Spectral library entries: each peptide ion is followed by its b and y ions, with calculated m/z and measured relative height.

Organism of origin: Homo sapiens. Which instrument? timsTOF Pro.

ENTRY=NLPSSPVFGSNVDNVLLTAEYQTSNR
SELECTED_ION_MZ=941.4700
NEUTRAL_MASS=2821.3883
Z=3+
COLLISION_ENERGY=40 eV
477.2416 0.37 "y_4"
535.2491 0.64 "y_9^2+"
591.7911 0.63 "y_10^2+"
605.3002 0.55 "y_5"
695.3723 0.46 "b_7"
768.3635 0.44 "y_6"
812.4023 0.27 "y_14^2+"
842.4407 0.36 "b_8"
897.4061 0.49 "y_7"
968.4432 1.00 "y_8"
1064.5189 0.51 "y_19^2+"
1069.4908 0.28 "y_9"
1182.5750 0.40 "y_10"
1199.6055 0.05 "b_12"
1295.6591 0.21 "y_11"
1298.1379 0.59 "y_24^2+"
1527.7438 0.69 "b_15"
$$$$

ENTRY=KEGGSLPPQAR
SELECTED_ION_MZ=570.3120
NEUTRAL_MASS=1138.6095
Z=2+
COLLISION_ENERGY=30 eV
459.2198 1.00 "b_5"
471.2674 0.54 "y_4"
568.3202 0.68 "y_5"
572.3038 0.88 "b_6"
669.3566 0.71 "b_7"
681.4042 0.60 "y_6"
768.4363 0.79 "y_7"
825.4577 0.87 "y_8"
882.4792 0.85 "y_9"
1011.5218 0.41 "y_10"
$$$$

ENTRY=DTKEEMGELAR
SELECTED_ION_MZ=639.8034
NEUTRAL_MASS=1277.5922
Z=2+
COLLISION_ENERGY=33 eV
345.1768 0.77 "b_3"
474.2195 0.14 "b_4"
488.2827 0.39 "y_4"
545.3042 0.84 "y_5"
603.2620 0.55 "b_5"
676.3447 0.56 "y_6"
734.3026 0.50 "b_6"
791.3240 0.41 "b_7"
805.3873 0.62 "y_7"
934.4299 1.00 "y_8"
1062.5248 0.47 "y_9"
$$$$

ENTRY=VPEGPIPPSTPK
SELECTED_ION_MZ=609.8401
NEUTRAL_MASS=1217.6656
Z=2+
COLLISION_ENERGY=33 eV
383.1925 0.86 "b_4"
432.2453 0.70 "y_4"
529.2980 0.60 "y_5"
593.3293 0.94 "b_6"
626.3508 0.34 "y_6"
836.4876 0.83 "y_8"
893.5091 1.00 "y_9"
975.5146 0.34 "b_10"
1022.5517 0.71 "y_10"
$$$$

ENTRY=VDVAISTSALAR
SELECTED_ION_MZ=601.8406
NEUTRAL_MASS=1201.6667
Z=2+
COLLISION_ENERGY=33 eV
215.1026 0.22 "b_2"
314.1711 0.22 "b_3"
385.2082 0.30 "b_4"
430.2773 0.28 "y_4"
498.2922 0.34 "b_5"
517.3093 0.24 "y_5"
618.3569 0.24 "y_6"
705.3890 1.00 "y_7"
818.4730 0.10 "y_8"
889.5101 0.15 "y_9"
988.5786 0.13 "y_10"
1028.5623 0.16 "b_11"
$$$$

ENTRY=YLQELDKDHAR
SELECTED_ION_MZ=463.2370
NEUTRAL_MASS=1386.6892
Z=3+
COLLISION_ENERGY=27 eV
246.1561 0.18 "y_2"
277.1547 0.07 "b_2"
313.6721 0.22 "y_5^2+"
371.1855 0.26 "y_6^2+"
383.2150 1.00 "y_3"
405.2133 0.11 "b_3"
427.7276 0.61 "y_7^2+"
492.2489 0.14 "y_8^2+"
498.2419 0.39 "y_4"
556.2782 0.51 "y_9^2+"
612.8202 0.18 "y_10^2+"
626.3369 0.59 "y_5"
741.3638 0.42 "y_6"
854.4479 0.52 "y_7"
983.4905 0.19 "y_8"
1111.5491 0.08 "y_9"
$$$$

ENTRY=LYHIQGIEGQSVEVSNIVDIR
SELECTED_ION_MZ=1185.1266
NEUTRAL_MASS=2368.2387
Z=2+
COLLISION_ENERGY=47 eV
288.2030 1.00 "y_2"
414.2136 0.93 "b_3"
502.2984 0.21 "y_4"
655.3562 0.22 "b_5"
712.3777 0.58 "b_6"
954.5043 0.34 "b_8"
1230.6688 0.39 "y_11"
1553.7958 0.58 "b_14"
$$$$